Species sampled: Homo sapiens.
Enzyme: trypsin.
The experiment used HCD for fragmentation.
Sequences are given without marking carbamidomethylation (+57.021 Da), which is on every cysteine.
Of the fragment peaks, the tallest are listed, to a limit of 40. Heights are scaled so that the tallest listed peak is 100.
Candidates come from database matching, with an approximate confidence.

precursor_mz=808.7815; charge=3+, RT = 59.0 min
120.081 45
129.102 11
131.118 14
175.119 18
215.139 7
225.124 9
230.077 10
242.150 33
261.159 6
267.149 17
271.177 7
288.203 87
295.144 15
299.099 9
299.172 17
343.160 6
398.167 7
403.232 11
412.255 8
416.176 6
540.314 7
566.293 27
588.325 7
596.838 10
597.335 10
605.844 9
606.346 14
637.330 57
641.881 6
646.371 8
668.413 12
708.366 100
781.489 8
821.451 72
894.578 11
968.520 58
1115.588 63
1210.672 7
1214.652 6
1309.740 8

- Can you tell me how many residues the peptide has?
  21 residues.

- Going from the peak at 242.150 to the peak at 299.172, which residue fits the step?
  A gap of 57.022 fits glycine (G), residue mass 57.021.

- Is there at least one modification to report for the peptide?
  No modifications to list.

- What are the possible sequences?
  LQGLQKLINDSVFFLAAYDLR
Confidence: 99%

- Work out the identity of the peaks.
  120.081: imm(F), 175.119: y1, 225.124: b2-NH3, 230.077: int(ND), 242.150: b2, 261.159: int(FL), 267.149: int(FF-CO), 271.177: a3, 288.203: y2, 295.144: int(FF), 299.172: b3, 343.160: int(IND), 403.232: y3, 412.255: b4, 416.176: int(NDSV), 540.314: b5, 566.293: y4, 596.838: b11-H2O 2+, 597.335: b11-NH3 2+, 605.844: b11 2+, 637.330: y5, 646.371: b12-H2O 2+, 668.413: b6, 708.366: y6, 781.489: b7, 821.451: y7, 894.578: b8, 968.520: y8, 1115.588: y9, 1210.672: b11, 1214.652: y10, 1309.740: b12